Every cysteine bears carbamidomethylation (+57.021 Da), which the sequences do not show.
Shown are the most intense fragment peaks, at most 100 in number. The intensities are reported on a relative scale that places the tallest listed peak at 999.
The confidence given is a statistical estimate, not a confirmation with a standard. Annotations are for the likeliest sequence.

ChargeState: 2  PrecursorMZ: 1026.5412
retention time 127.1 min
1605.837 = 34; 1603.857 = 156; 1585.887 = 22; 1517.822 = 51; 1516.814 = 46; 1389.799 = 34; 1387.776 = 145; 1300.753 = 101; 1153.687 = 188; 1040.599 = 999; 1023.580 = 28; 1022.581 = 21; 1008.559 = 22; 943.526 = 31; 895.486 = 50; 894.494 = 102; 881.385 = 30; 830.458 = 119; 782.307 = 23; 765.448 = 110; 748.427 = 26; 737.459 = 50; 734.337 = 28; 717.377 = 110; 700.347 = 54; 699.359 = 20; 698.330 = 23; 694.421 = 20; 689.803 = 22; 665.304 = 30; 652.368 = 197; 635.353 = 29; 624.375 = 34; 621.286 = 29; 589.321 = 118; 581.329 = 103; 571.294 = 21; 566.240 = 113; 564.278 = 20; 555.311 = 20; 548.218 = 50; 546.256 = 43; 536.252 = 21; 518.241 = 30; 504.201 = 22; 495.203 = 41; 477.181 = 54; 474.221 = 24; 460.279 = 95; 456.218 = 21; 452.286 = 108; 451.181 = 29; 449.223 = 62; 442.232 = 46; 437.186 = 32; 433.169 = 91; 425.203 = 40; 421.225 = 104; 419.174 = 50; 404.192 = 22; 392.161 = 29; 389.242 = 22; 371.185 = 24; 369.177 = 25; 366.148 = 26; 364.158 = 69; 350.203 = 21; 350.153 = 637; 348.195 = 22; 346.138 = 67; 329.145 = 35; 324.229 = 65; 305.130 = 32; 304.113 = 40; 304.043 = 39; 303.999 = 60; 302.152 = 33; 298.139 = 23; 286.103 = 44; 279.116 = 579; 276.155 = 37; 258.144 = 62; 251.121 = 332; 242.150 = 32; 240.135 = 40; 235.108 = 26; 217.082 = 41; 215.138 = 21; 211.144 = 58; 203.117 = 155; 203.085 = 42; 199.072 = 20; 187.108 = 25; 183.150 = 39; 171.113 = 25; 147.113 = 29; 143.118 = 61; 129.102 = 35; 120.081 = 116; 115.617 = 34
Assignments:
m/z 147.11: y1
m/z 276.16: y2
m/z 389.24: y3
m/z 460.28: y4
m/z 589.32: y5
m/z 717.38: y6
m/z 830.46: y7
m/z 1040.60: y9
m/z 1153.69: y10
m/z 1300.75: y11
m/z 1387.78: y12
m/z 1516.81: y13
m/z 1603.86: y14
m/z 279.12: b2
m/z 350.15: b3
m/z 449.22: b4
m/z 536.25: b5
m/z 665.30: b6
m/z 129.10: y1-H2O
m/z 258.14: y2-H2O
m/z 699.36: y6-H2O
m/z 700.35: y6-NH3
m/z 1022.58: y9-H2O
m/z 1023.58: y9-NH3
m/z 518.24: b5-H2O
m/z 881.39: b8-H2O
m/z 251.12: a2
m/z 421.23: a4
m/z 143.12: internal-AV-CO
m/z 171.11: internal-AV
m/z 183.15: internal-IP-CO
m/z 187.11: internal-VS
m/z 199.07: internal-SE-H2O
m/z 203.09: internal-MA
m/z 211.14: internal-IP
m/z 217.08: internal-SE
m/z 235.11: internal-SF
m/z 242.15: internal-LQ
m/z 286.10: internal-SES-H2O
m/z 302.15: internal-MAV
m/z 304.11: internal-SES
m/z 324.23: internal-IPL
m/z 329.15: internal-QEA
m/z 442.23: internal-LQEA
m/z 451.18: internal-SESF
m/z 452.29: internal-PLLQ
m/z 581.33: internal-PLLQE
m/z 652.37: internal-PLLQEA
m/z 120.08: F immonium
m/z 1517.82: y13 M+1
Likeliest peptide: FMAVSESFIPLLQEALEK [confident, 99%]
Calculated monoisotopic mass: 2051.0649 Da
Precursor error: +1.4 ppm
Matched intensity: 73%

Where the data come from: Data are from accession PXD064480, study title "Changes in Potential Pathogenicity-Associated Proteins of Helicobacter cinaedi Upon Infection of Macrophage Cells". In terms of species, the sample is from Helicobacter cinaedi CCUG 18818 = ATCC BAA-847. Experimental condition: strain: ATCC BAA-847. Protease for the digest: trypsin. These spectra were measured on Q Exactive HF.